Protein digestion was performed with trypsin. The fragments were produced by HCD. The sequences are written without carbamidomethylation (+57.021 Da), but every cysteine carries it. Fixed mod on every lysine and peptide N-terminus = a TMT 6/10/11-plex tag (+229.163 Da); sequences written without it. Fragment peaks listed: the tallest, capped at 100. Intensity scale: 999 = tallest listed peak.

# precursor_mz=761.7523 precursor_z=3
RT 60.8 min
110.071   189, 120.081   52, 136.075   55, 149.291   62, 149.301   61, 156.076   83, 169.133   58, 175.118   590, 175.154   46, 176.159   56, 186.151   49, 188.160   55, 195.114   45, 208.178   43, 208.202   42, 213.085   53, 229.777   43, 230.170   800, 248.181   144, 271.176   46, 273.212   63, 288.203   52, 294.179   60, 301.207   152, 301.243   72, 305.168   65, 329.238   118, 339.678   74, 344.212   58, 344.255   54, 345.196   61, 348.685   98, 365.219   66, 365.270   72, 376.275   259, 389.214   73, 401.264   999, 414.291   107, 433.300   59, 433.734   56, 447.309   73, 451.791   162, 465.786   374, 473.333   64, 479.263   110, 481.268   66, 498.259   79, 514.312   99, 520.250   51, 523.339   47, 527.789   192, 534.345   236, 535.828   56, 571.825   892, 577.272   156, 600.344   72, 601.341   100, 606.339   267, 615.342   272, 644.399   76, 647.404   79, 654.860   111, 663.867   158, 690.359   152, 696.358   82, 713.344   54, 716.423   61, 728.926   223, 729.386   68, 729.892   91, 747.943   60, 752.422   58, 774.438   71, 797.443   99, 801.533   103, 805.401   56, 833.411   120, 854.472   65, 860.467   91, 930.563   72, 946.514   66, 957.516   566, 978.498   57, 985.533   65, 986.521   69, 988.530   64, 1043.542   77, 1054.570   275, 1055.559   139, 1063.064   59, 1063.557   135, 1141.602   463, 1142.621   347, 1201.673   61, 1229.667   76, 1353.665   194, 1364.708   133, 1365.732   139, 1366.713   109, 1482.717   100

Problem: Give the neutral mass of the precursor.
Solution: 2282.235 Da = 3 × (m/z − 1.00728).

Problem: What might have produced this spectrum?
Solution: VKDEPDSPPVALGMVDR (0.99)

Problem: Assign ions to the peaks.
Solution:
175.118,y1
195.114,internal PP
213.085,internal PD
230.170,intact tag
294.179,internal PPV
301.243,a1
329.238,b1
365.219,internal PPVA
389.214,y3
401.264,b3 2+
465.786,b4 2+
479.263,y9 2+
514.312,b5 2+
520.250,y4
527.789,y10 2+
571.825,b6 2+
577.272,y5
606.339,b7-H2O 2+
615.342,b7 2+
654.860,b8-H2O 2+
663.867,b8 2+
690.359,y6
797.443,b11 2+
860.467,y8
930.563,b4
957.516,y9
1054.570,y10
1141.602,y11
1201.673,a7
1229.667,b7
1482.717,y14

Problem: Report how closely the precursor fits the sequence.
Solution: The calculated m/z is 761.7521, so the error is +0.2 ppm.

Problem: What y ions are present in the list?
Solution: y1, y3, y4, y5, y6, y8, y9, y10, y11 and y14.

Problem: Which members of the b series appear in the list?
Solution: b1, b3, b4, b5, b6, b7, b8 and b11.

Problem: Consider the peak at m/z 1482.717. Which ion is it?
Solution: Peak at m/z 1482.717, assigned y14: the last 14 residues (EPDSPPVALGMVDR), charge 1+.